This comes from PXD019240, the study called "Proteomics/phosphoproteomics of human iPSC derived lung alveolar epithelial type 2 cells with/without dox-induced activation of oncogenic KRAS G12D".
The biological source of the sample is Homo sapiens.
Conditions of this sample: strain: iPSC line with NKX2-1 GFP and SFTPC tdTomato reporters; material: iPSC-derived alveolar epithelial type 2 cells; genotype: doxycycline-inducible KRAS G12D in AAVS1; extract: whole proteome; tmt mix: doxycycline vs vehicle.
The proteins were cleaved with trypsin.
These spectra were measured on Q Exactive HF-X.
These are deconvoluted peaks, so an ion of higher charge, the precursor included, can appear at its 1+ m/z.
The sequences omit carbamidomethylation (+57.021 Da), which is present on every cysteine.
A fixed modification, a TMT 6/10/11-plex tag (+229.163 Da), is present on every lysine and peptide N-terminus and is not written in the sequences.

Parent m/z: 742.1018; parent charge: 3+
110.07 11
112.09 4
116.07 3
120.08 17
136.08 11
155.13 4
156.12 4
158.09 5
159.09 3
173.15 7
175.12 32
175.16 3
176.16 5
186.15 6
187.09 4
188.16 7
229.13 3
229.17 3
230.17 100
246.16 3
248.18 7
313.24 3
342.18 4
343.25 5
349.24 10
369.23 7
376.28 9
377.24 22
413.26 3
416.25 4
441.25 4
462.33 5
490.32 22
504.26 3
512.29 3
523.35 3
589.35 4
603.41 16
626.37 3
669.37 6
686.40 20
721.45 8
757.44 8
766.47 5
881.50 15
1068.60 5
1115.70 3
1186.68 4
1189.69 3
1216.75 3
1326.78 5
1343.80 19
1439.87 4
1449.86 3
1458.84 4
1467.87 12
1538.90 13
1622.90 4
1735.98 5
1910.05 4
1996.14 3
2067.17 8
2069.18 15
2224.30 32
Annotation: 230.17: cleaved tag; 175.12: y1; 2224.30: parent; 377.24: b1; 490.32: b2; 686.40: y6; 1343.80: y10; 120.08: imm(F); 603.41: b3; 881.50: b5; 1538.90: b9; 1467.87: b8; 136.08: imm(Y); 349.24: a1; 757.44: y7; 669.37: y6-17; 1326.78: y10-17; 158.09: y1-17; 766.47: b4; 462.33: a2; 1439.87: a8; 441.25: int(PPFV); 342.18: int(PPF); 1458.84: y11; 589.35: y5; 112.09: imm(R-17); 512.29: int(PPFVA); 246.16: y2; 1449.86: b8-18; 229.13: y2-17
ID: FLLYDQTKAPPFVAR
How sure: almost certain
Runners-up: -
Modifications: only the fixed ones | Formula: C101[13C]8H168N22[15N]2O25 | Calculated monoisotopic mass: 2223.2822 Da | Precursor error: +0.6 ppm | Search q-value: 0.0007 | Precursor neutral mass: 2223.284 Da